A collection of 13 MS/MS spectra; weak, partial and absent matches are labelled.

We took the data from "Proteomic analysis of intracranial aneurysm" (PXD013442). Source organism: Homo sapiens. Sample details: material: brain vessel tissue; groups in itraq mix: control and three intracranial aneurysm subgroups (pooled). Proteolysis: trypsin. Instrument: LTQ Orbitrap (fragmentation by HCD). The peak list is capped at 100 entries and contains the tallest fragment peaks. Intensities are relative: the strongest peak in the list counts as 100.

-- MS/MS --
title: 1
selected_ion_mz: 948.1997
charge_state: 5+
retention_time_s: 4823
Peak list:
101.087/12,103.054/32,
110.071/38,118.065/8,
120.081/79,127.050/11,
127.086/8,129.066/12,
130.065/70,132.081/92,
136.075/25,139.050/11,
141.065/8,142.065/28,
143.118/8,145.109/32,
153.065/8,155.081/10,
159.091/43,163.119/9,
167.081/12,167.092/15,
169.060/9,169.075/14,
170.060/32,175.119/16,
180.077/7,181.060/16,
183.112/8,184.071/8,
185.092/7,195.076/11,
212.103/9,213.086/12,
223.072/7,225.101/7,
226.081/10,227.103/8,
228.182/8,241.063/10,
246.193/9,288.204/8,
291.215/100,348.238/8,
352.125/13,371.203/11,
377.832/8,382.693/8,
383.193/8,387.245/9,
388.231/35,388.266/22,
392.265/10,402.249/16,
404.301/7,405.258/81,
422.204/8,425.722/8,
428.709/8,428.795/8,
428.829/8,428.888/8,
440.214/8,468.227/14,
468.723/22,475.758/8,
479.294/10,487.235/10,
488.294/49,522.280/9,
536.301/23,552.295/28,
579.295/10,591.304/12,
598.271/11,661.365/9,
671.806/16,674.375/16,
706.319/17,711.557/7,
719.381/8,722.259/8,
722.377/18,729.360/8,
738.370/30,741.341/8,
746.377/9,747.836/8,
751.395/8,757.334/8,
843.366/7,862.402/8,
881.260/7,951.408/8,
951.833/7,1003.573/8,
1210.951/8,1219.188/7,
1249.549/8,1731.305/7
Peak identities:
y1: 291.215
y2: 405.258
y3: 552.295
y4: 738.370
b5^2: 382.693
b6^2: 440.214
b7^2: 468.723
b9^2: 598.271
b10^2: 671.806
y2-H2O: 387.245
y2-NH3: 388.231
y3-CH4SO: 488.294
y4-CH4SO: 674.375
b3-H2O: 522.280
b5-H2O: 746.377
b11-H2O^2: 706.319
b12-NH3^2: 757.334
imm. H: 110.071
imm. F: 120.081
imm. W: 159.091
tag ion: 145.109
Hits: {"[iTRAQ4plex]-FFTSHN[Deamidated]GMQFSTWDNDNDK[iTRAQ4plex]FEGNC[Carbamidomethyl]AEQDGSGWWM[Oxidation]NK[iTRAQ4plex]": "25%", "[iTRAQ4plex]-FFTSHN[Deamidated]GMQFSTW[Oxidation]DNDNDK[iTRAQ4plex]FEGNC[Carbamidomethyl]AEQDGSGWWMNK[iTRAQ4plex]": "20%", "[iTRAQ4plex]-FFTSHN[Deamidated]GMQFSTWDNDNDK[iTRAQ4plex]FEGNC[Carbamidomethyl]AEQDGSGW[Oxidation]WMNK[iTRAQ4plex]": "20%", "[iTRAQ4plex]-FFTSHN[Deamidated]GMQFSTWDNDNDK[iTRAQ4plex]FEGNC[Carbamidomethyl]AEQDGSGWW[Oxidation]MNK[iTRAQ4plex]": "15%"}
The site of the modification is ambiguous.

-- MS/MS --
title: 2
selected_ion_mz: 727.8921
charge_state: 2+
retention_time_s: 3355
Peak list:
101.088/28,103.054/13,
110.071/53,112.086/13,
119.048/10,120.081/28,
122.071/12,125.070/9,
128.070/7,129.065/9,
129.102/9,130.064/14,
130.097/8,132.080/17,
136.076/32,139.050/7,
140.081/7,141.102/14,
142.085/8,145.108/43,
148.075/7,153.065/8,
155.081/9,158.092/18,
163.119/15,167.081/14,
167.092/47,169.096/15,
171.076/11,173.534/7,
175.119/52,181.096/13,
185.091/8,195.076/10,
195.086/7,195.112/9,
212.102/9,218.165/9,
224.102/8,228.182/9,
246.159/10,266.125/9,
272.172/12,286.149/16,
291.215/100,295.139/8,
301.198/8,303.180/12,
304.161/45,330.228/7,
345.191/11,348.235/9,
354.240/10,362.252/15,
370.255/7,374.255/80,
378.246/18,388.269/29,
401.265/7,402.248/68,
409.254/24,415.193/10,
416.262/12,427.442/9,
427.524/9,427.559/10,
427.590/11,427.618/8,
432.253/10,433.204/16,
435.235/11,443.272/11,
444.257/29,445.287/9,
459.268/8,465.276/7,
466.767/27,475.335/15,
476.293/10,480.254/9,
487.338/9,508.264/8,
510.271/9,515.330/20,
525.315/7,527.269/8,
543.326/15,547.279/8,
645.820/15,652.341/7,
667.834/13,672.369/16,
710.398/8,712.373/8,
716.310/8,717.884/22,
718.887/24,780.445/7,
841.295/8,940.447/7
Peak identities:
y1: 175.119
y2: 304.161
y3: 433.204
y7: 940.447
y8^2: 527.269
b1: 246.159
b2: 303.180
b3: 402.248
b4: 515.330
b6: 780.445
y1-NH3: 158.092
y2-H2O: 286.149
y3-H2O: 415.193
a3: 374.255
a4: 487.338
prec-H2O^2: 718.887
imm. H: 110.071
imm. R-NH3: 112.086
tag ion: 145.108
Hits: {"[iTRAQ4plex]-TGVLAH[Carbamidomethyl]LEEER": "70%"}

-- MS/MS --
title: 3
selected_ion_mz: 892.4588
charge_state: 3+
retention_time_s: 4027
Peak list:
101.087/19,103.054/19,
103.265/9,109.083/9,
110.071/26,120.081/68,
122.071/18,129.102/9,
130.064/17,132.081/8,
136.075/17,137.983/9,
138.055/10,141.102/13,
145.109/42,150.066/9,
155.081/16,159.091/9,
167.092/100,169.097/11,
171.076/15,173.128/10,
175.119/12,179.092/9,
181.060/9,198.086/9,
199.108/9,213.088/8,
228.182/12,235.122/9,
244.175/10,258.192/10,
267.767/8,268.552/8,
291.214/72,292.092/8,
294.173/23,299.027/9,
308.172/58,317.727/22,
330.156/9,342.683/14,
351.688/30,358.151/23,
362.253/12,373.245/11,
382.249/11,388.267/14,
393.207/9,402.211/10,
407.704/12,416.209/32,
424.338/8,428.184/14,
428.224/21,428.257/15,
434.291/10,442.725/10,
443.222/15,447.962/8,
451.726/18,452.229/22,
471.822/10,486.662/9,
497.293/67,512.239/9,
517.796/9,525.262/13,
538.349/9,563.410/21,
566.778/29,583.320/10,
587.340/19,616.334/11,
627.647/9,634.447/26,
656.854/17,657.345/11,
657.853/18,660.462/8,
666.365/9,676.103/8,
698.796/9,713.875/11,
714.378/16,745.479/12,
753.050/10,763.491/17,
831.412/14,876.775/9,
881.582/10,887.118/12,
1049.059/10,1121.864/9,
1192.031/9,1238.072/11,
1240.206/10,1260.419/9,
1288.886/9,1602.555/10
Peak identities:
y1: 291.214
y2: 563.410
y3: 634.447
y3^2: 317.727
y4: 763.491
y4^2: 382.249
y6^2: 497.293
y8^2: 583.320
y9^2: 656.854
y10^2: 713.875
b1: 258.192
b3^2: 308.172
b4^2: 351.688
b5: 831.412
b5^2: 416.209
b6^2: 451.726
b7^2: 525.262
y4-H2O: 745.479
y4-H2O^2: 373.245
b4-H2O^2: 342.683
b6-H2O^2: 442.725
b8-H2O^2: 566.778
a3: 587.340
int(YH[Carbamidomethyl]-CO): 330.156
int(YH[Carbamidomethyl]): 358.151
imm. H: 110.071
imm. F: 120.081
imm. Y: 136.075
tag ion: 145.109
y10^2+i: 714.378
Hits: {"[iTRAQ4plex]-LYH[Carbamidomethyl]SEAFTVNFGDTEEAK[iTRAQ4plex]K[iTRAQ4plex]": "70%"}

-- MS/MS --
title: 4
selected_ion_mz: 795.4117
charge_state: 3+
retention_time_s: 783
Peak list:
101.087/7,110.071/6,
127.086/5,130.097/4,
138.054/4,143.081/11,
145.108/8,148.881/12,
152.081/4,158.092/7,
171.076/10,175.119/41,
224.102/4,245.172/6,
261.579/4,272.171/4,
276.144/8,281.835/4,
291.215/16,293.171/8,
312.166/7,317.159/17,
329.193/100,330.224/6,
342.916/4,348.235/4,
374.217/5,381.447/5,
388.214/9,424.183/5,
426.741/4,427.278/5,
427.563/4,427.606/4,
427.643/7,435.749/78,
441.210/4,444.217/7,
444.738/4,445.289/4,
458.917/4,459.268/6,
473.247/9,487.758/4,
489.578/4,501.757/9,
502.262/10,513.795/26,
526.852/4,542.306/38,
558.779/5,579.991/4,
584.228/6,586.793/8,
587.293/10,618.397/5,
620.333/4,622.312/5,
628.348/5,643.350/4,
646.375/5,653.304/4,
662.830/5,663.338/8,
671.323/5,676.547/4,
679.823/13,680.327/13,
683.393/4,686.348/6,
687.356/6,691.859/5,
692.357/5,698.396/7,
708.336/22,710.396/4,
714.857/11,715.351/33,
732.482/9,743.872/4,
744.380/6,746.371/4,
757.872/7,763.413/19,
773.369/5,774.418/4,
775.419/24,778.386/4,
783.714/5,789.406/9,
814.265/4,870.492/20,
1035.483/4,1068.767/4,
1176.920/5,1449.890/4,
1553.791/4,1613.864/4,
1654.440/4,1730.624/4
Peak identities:
y1: 175.119
y2: 272.171
y3: 329.193
y4: 444.217
y7: 870.492
y7^2: 435.749
y9^2: 513.795
y13^2: 691.859
b2: 317.159
b4: 646.375
b5: 775.419
b5^2: 388.214
b6^2: 444.738
b7^2: 473.247
b8^2: 501.757
b10^2: 586.793
b11^2: 622.312
b12^2: 679.823
b13^2: 708.336
b14^2: 757.872
y1-NH3: 158.092
y3-NH3: 312.166
y7-H2O^2: 426.741
prec-H2O^3: 789.406
int(P[Oxidation]G-CO): 143.081
int(P[Oxidation]G): 171.076
int(K[iTRAQ4plex]G): 330.224
int(PGK[iTRAQ4plex]): 427.278
int(K[iTRAQ4plex]GE): 459.268
int(PGK[iTRAQ4plex]D): 542.306
tag ion: 145.108
b8^2+i: 502.262
b10^2+i: 587.293
b12^2+i: 680.327
y13^2+i: 692.357
Hits: {"[iTRAQ4plex]-GDK[iTRAQ4plex]GEP[Oxidation]GGP[Oxidation]GADGVPGK[iTRAQ4plex]DGPR": "75%"}

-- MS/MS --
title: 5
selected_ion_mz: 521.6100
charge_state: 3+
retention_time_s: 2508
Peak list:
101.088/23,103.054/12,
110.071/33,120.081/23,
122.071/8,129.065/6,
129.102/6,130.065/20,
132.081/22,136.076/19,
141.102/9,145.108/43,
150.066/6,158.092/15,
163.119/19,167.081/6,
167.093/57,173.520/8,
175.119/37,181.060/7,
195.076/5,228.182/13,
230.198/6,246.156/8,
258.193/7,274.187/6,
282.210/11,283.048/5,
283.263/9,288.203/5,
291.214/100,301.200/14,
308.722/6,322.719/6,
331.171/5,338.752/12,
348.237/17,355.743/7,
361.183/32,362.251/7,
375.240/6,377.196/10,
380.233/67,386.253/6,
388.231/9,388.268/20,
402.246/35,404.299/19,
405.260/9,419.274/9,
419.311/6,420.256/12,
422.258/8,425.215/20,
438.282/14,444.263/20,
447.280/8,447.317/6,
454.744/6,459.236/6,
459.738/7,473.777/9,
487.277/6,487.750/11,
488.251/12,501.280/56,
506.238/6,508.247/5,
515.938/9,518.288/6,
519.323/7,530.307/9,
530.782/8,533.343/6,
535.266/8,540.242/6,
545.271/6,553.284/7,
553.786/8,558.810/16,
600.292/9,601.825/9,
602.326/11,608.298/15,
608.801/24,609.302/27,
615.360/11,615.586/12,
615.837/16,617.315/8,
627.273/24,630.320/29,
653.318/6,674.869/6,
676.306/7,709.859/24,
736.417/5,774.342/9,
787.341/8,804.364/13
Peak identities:
y1: 175.119
y2: 361.183
y4: 676.306
y5: 804.364
y8^2: 653.318
b1: 258.193
b3^2: 322.719
b4^2: 380.233
b5^2: 444.263
b7^2: 601.825
y1-NH3: 158.092
y5-NH3: 787.341
a1: 230.198
prec-NH3^3: 515.938
tag ion: 145.108
b7^2+i: 602.326
Hits: {"[iTRAQ4plex]-LNK[iTRAQ4plex]DQWEE[Carbamidomethyl]R": "90%"}

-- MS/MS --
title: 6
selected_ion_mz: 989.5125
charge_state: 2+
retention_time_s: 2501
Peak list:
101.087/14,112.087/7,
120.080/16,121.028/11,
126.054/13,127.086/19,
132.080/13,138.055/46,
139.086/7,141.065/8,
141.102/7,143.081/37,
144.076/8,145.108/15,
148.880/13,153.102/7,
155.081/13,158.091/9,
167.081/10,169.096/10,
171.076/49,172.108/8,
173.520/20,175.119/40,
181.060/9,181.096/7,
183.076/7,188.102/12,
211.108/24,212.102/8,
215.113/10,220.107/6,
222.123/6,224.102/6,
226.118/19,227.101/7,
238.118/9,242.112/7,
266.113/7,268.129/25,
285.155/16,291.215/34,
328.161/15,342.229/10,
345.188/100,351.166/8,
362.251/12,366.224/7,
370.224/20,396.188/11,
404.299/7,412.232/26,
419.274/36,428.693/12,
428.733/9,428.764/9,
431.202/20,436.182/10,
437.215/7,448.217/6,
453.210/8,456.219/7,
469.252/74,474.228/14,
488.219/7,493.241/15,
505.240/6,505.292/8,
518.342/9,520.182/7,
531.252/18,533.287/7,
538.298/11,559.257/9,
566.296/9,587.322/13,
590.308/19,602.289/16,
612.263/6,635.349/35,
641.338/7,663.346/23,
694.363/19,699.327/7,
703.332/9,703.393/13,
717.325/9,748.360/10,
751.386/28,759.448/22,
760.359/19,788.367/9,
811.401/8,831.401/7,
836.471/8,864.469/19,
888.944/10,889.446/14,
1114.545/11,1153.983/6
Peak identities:
y1: 175.119
y3: 345.188
y4: 474.228
y5: 531.252
y6: 602.289
y7: 703.332
y8: 760.359
y9: 831.401
y12: 1114.545
y19^2: 888.944
b3: 412.232
b4: 469.252
b6: 694.363
b7: 751.386
b8: 864.469
y1-NH3: 158.091
y2-NH3: 215.113
y3-NH3: 328.161
y4-H2O: 456.219
a8: 836.471
int(PP[Oxidation]G): 268.129
int(P[Oxidation]GPQ): 396.188
int(P[Oxidation]GPQG): 453.210
int(PP[Oxidation]GPQ): 493.241
int(P[Oxidation]GPQGL): 566.296
imm. R-NH3: 112.087
tag ion: 145.108
y19^2+i: 889.446
Hits: {"[iTRAQ4plex]-GPP[Oxidation]GPQGLP[Oxidation]GLAGTAGEP[Oxidation]GR": "75%"}

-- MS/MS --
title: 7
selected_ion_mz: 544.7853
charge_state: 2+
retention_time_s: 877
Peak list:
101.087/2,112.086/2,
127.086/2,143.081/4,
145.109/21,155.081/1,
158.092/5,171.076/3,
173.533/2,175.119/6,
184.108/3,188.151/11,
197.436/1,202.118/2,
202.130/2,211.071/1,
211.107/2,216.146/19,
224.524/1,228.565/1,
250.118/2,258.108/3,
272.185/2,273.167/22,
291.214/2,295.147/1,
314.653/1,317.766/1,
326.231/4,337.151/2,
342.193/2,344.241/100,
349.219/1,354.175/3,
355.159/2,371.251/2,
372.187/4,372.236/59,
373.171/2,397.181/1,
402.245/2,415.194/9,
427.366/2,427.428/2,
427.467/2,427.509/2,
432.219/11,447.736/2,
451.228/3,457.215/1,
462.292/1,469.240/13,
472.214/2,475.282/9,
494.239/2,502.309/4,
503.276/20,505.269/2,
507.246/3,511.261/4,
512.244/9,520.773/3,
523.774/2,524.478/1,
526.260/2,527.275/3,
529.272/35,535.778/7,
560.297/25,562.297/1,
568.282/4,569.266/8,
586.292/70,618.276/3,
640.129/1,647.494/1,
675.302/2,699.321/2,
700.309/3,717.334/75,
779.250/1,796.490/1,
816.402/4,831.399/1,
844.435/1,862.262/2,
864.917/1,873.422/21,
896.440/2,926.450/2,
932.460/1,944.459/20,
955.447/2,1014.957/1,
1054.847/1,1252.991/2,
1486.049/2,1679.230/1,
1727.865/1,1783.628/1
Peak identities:
y1: 175.119
y4: 432.219
y5: 529.272
y6: 586.292
y7: 717.334
y8: 816.402
y9: 873.422
b1: 216.146
b2: 273.167
b3: 372.236
b4: 503.276
b5: 560.297
y1-NH3: 158.092
y4-NH3: 415.194
y5-H2O: 511.261
y5-NH3: 512.244
y6-H2O: 568.282
y6-NH3: 569.266
y7-H2O: 699.321
y7-NH3: 700.309
b9-H2O: 896.440
a1: 188.151
a3: 344.241
a4: 475.282
prec-H2O^2: 535.778
int(GP-CO): 127.086
int(P[Oxidation]G-CO): 143.081
int(GP): 155.081
int(P[Oxidation]G): 171.076
int(PP[Oxidation]): 211.107
int(P[Oxidation]GS): 258.108
int(PP[Oxidation]GS): 355.159
imm. R-NH3: 112.086
tag ion: 145.109
Hits: {"[iTRAQ4plex]-AGVMGPP[Oxidation]GSR": "70%"}

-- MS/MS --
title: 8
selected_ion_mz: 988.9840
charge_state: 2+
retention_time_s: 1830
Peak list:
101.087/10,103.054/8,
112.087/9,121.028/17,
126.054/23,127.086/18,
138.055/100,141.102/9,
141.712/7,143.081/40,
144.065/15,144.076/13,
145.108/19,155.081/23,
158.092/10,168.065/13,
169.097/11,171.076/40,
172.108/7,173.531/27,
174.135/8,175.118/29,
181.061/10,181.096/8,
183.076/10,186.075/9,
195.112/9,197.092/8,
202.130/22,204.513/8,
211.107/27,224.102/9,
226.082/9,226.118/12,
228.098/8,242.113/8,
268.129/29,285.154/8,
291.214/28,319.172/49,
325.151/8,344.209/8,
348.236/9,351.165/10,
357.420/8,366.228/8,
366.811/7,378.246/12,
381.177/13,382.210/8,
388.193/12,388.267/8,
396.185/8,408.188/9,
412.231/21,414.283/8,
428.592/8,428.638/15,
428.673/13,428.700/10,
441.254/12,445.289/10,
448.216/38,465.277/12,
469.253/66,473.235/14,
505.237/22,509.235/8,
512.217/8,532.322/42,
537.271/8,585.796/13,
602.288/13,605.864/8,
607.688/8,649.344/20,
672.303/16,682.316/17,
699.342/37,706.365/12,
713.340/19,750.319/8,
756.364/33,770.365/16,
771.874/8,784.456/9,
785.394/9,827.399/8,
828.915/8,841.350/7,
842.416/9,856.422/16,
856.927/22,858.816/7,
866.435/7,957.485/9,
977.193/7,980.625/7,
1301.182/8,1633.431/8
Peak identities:
y1: 175.118
y3: 319.172
y4: 448.216
y5: 505.237
y6: 602.288
y7: 699.342
y8: 756.364
y9: 827.399
b1: 202.130
b3: 412.231
b4: 469.253
b6: 713.340
b7: 770.365
y1-NH3: 158.092
y7-NH3: 682.316
b6-CH4SO: 649.344
b7-CH4SO: 706.365
a1: 174.135
int(AGP): 226.118
int(PP[Oxidation]G): 268.129
int(GPP[Oxidation]G): 325.151
int(PPGE): 381.177
int(PP[Oxidation]GPM[Oxidation]): 512.217
imm. R-NH3: 112.087
tag ion: 145.108
Hits: {"[iTRAQ4plex]-GPP[Oxidation]GPM[Oxidation]GPP[Oxidation]GLAGPPGESGR": "50%", "[iTRAQ4plex]-GPP[Oxidation]GP[Oxidation]MGPP[Oxidation]GLAGPPGESGR": "20%"}
The site of the modification is ambiguous.

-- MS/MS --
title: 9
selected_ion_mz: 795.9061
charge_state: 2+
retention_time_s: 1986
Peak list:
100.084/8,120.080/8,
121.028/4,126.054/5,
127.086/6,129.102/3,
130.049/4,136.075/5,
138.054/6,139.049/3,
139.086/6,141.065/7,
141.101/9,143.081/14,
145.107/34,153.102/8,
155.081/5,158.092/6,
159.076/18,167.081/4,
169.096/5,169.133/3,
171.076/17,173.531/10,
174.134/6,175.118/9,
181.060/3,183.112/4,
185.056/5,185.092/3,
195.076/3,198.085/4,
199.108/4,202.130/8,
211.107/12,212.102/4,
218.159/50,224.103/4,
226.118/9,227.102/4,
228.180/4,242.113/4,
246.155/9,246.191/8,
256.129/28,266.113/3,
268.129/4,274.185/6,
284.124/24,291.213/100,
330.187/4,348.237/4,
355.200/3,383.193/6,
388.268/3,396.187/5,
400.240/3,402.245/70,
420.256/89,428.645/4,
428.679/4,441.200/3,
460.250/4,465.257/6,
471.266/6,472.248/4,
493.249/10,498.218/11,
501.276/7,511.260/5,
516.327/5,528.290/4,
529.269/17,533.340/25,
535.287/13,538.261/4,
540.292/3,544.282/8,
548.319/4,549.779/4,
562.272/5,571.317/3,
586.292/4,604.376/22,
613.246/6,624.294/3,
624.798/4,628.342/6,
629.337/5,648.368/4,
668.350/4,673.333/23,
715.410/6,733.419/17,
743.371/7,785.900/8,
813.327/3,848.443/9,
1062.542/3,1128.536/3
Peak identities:
y1: 291.213
y2: 420.256
y3: 533.340
y4: 604.376
y5: 733.419
y6: 848.443
y8: 1062.542
y9^2: 624.798
y10^2: 673.333
b1: 246.155
b3: 529.269
b4: 628.342
b5: 743.371
y1-NH3: 274.185
y2-H2O: 402.245
y5-H2O: 715.410
b3-H2O: 511.260
a1: 218.159
a3: 501.276
int(PE[Carbamidomethyl]-CO): 256.129
int(PE[Carbamidomethyl]-H2O): 266.113
int(PE[Carbamidomethyl]): 284.124
int(PE[Carbamidomethyl]V): 383.193
int(PE[Carbamidomethyl]VD): 498.218
int(PE[Carbamidomethyl]VDD): 613.246
Hits: {"[iTRAQ4plex]-TPE[Carbamidomethyl]VDDEALEK[iTRAQ4plex]": "90%"}

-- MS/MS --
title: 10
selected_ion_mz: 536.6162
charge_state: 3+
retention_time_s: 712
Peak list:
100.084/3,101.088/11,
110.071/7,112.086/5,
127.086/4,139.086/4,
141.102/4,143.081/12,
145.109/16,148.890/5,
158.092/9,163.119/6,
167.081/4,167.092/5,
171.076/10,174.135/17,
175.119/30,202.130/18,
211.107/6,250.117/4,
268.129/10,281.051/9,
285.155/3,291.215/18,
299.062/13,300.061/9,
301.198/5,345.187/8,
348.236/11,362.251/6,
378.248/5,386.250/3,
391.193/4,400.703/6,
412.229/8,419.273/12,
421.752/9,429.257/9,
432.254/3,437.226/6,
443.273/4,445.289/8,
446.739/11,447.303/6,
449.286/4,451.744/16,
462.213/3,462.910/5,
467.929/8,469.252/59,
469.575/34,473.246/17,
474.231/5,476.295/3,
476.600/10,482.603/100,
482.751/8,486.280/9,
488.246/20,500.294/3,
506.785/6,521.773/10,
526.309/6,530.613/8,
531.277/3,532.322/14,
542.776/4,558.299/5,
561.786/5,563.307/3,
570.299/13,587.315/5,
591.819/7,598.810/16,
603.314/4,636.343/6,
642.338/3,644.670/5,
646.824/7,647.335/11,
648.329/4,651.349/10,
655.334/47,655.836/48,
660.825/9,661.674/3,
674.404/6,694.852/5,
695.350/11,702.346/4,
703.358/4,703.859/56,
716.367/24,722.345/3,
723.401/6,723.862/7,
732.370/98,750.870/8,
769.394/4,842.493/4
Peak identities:
y1: 175.119
y4: 432.254
y6: 603.314
y7: 716.367
y10^2: 521.773
y11^2: 570.299
y12^2: 598.810
y13^2: 655.334
y13^3: 437.226
y14^2: 703.859
y14^3: 469.575
b1: 202.130
b3: 412.229
b4: 469.252
b8^2: 446.739
b13^2: 660.825
y1-NH3: 158.092
y11-NH3^2: 561.786
y13-NH3^2: 646.824
y14-H2O^2: 694.852
y14-NH3^2: 695.350
a1: 174.135
prec-H2O^3: 530.613
int(PP[Oxidation]G): 268.129
imm. R-NH3: 112.086
tag ion: 145.109
y13^2+i: 655.836
Hits: {"[iTRAQ4plex]-GPP[Oxidation]GPP[Oxidation]GRP[Oxidation]GNSGIR": "75%"}

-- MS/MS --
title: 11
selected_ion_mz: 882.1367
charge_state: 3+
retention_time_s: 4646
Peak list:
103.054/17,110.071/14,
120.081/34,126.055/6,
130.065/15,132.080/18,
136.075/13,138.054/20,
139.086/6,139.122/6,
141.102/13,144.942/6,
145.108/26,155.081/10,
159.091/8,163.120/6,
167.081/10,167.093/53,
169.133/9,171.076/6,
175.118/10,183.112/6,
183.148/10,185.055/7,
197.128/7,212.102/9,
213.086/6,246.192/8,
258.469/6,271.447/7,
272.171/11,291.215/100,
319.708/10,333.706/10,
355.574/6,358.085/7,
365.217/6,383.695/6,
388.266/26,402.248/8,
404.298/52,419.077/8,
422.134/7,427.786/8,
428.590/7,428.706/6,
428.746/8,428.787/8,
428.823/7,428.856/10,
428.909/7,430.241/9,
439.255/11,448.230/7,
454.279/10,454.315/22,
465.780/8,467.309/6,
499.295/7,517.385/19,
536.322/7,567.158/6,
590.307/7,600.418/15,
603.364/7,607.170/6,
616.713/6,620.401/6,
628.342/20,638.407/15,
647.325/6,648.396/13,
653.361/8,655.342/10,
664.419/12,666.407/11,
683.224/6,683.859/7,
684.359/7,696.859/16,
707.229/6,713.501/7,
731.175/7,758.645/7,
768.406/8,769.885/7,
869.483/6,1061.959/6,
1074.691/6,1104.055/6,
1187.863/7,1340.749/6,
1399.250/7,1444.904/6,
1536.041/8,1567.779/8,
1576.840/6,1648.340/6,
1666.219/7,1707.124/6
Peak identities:
y1: 291.215
y2: 404.298
y3: 517.385
y4: 664.419
b4: 666.407
b4^2: 333.706
b6^2: 439.255
b10^2: 655.342
y4-CH4SO: 600.418
y5-CH4SO: 713.501
b3-H2O: 454.315
b4-H2O: 648.396
b11-H2O^2: 696.859
a4: 638.407
imm. H: 110.071
imm. F: 120.081
tag ion: 145.108
Hits: {"[iTRAQ4plex]-IITH[Carbamidomethyl]PNFNGNTLDNDIM[Oxidation]LIK[iTRAQ4plex]": "40%"}

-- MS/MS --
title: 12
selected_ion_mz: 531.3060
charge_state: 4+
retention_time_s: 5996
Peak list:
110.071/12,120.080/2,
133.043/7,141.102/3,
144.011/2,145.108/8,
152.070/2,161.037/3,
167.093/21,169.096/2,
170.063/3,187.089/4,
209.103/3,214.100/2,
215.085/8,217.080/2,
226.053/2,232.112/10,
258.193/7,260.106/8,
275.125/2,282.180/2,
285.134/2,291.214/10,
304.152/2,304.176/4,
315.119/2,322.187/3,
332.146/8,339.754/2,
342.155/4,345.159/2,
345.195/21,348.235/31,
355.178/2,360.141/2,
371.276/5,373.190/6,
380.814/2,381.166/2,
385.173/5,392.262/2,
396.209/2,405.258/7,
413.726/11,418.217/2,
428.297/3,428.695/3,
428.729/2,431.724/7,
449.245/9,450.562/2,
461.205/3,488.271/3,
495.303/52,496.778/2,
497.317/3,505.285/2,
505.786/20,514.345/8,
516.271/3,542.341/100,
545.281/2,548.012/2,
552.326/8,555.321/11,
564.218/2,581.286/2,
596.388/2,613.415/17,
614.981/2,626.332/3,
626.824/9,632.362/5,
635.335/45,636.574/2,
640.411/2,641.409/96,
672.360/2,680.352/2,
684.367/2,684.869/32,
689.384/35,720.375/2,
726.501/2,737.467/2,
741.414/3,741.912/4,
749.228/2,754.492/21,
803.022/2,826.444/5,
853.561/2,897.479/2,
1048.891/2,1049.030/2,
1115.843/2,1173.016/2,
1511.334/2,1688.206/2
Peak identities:
y1: 291.214
y2: 348.235
y3: 495.303
y4: 689.384
y4^2: 345.195
y5: 826.444
y5^2: 413.726
y6: 897.479
y6^2: 449.245
y7^2: 505.786
y8^2: 555.321
y9^2: 635.335
y10^2: 684.869
y11^2: 741.414
b1: 258.193
b2: 371.276
b3: 428.297
b4: 542.341
b5: 641.409
b6: 754.492
b7: 853.561
y4-NH3: 672.360
y9-NH3^2: 626.824
b6-NH3: 737.467
a4: 514.345
a5: 613.415
a6: 726.501
int(AH): 209.103
int(VC[Carbamidomethyl]-CO): 232.112
int(VC[Carbamidomethyl]): 260.106
int(HH[Carbamidomethyl]-CO): 304.152
int(LAH): 322.187
int(HH[Carbamidomethyl]): 332.146
int(H[Carbamidomethyl]F): 342.155
int(LVC[Carbamidomethyl]): 373.190
int(LAHH[Carbamidomethyl]): 516.271
imm. H: 110.071
imm. F: 120.080
imm. C(cam): 133.043
tag ion: 145.108
y11^2+i: 741.912
Hits: {"[iTRAQ4plex]-LLGNVLVC[Carbamidomethyl]VLAHH[Carbamidomethyl]FGK[iTRAQ4plex]": "75%"}

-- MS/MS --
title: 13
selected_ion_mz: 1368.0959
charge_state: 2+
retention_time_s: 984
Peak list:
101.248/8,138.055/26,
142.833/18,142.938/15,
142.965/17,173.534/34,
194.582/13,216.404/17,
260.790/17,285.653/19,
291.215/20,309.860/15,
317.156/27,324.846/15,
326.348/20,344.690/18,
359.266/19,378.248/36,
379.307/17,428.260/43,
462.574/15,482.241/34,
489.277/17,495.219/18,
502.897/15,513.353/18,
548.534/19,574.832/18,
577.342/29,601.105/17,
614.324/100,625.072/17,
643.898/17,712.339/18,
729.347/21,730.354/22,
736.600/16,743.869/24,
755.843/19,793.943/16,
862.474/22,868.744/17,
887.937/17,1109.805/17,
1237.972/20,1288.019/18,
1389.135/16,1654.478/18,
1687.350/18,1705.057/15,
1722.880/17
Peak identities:
y4: 428.260
y6: 614.324
y7: 729.347
b2: 317.156
b7: 712.339
Hits: {"[iTRAQ4plex]-GDPGPSGP[Oxidation]P[Oxidation]GPP[Oxidation]GDDGERGDDGEVGPR": "10%", "[iTRAQ4plex]-GDPGPSGPP[Oxidation]GP[Oxidation]P[Oxidation]GDDGERGDDGEVGPR": "10%", "[iTRAQ4plex]-GDP[Oxidation]GPSGPP[Oxidation]GPP[Oxidation]GDDGERGDDGEVGPR": "10%"}
The site of the modification is ambiguous.